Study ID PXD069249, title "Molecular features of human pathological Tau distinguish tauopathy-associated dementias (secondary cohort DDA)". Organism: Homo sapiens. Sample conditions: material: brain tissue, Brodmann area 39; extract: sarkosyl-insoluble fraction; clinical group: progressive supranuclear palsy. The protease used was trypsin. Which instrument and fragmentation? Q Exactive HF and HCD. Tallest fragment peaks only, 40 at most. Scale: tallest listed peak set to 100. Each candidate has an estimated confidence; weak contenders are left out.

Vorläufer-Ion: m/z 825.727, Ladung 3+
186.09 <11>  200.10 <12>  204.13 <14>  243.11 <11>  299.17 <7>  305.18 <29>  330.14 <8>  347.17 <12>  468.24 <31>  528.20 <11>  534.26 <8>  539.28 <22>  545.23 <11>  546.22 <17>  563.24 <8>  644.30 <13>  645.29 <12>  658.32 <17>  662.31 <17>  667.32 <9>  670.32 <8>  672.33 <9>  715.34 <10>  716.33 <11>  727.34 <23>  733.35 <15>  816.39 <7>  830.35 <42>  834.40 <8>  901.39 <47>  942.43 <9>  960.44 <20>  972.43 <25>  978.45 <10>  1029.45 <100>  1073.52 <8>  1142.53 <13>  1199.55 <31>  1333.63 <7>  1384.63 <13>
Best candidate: QAFTDVATGSLGQGLGAACGMAYTGK [firm]
Modified residues: none
Formula: C105H167N29O36S2
Explained intensity: 91%
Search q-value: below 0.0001
Measured neutral mass: 2474.159 Da
Matched peaks:
| m/z | ion |
|---|---|
| 186.09 | int GQ |
| 200.10 | b(2) |
| 204.13 | y(2) |
| 243.11 | int GQG |
| 299.17 | int LGQ |
| 305.18 | y(3) |
| 330.14 | b(3)-NH3 |
| 347.17 | b(3) |
| 468.24 | y(4) |
| 539.28 | y(5) |
| 545.23 | b(5)-H2O |
| 546.22 | b(5)-NH3 |
| 563.24 | b(5) |
| 644.30 | b(6)-H2O |
| 645.29 | b(6)-NH3 |
| 662.31 | b(6) |
| 670.32 | y(6) |
| 715.34 | b(7)-H2O |
| 716.33 | b(7)-NH3 |
| 727.34 | y(7) |
| 733.35 | b(7) |
| 816.39 | b(8)-H2O |
| 830.35 | y(8) |
| 834.40 | b(8) |
| 901.39 | y(9) |
| 960.44 | b(10)-H2O |
| 972.43 | y(10) |
| 978.45 | b(10) |
| 1029.45 | y(11) |
| 1073.52 | b(11)-H2O |
| 1142.53 | y(12) |
| 1199.55 | y(13) |
| 1333.63 | b(14) |
| 1384.63 | y(15) |